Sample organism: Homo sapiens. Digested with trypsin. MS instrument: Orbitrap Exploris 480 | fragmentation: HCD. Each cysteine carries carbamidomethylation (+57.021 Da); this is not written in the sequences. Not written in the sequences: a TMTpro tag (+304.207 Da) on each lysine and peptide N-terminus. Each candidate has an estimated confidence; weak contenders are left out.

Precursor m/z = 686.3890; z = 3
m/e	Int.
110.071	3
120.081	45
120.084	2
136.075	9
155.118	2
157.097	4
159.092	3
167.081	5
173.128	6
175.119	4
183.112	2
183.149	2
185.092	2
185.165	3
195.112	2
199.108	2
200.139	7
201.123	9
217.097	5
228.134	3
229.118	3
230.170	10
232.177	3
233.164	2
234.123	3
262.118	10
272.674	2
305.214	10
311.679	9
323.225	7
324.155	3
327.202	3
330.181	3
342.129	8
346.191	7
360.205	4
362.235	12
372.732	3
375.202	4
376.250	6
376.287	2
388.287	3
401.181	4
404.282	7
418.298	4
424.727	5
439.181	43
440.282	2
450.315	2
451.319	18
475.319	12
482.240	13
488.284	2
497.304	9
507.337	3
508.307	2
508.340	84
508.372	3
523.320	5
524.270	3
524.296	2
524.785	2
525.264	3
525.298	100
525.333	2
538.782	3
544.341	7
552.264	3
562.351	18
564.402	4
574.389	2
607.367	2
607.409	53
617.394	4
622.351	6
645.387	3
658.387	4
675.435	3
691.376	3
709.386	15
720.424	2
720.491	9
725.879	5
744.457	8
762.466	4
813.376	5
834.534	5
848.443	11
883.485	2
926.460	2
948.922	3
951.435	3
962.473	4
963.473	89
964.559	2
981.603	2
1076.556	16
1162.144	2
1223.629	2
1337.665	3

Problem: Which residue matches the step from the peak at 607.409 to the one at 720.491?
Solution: Measured gap 113.082 versus residue mass 113.084: a match to leucine or isoleucine (L/I).

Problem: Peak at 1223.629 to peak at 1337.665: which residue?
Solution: The spacing comes out at 114.036. That corresponds to asparagine (N), residue mass 114.043.

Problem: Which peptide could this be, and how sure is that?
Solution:
  GYPPEDIFNLVGK [99%]

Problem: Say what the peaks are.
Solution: 451.319 -> y1, 508.340 -> y2, 607.409 -> y3, 720.491 -> y4, 834.534 -> y5, 981.603 -> y6, 362.235 -> b1, 525.298 -> b2, 622.351 -> b3, 848.443 -> b5, 963.473 -> b6, 1076.556 -> b7, 1223.629 -> b8, 1337.665 -> b9, 497.304 -> a2, 157.097 -> int VG, 195.112 -> int PP, 200.139 -> int NL-28, 201.123 -> int DI-28, 228.134 -> int NL, 229.118 -> int DI, 234.123 -> int FN-28, 262.118 -> int FN, 324.155 -> int PPE, 327.202 -> int NLV, 342.129 -> int PED, 375.202 -> int IFN, 439.181 -> int PPED, 488.284 -> int IFNL, 552.264 -> int PPEDI, 120.081 -> immonium F, 136.075 -> immonium Y, 305.214 -> intact tag

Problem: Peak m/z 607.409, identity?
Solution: mz=607.409; ion=y3; description=the last 3 residues (VGK), charge 1+

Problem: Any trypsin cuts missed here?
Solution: None present.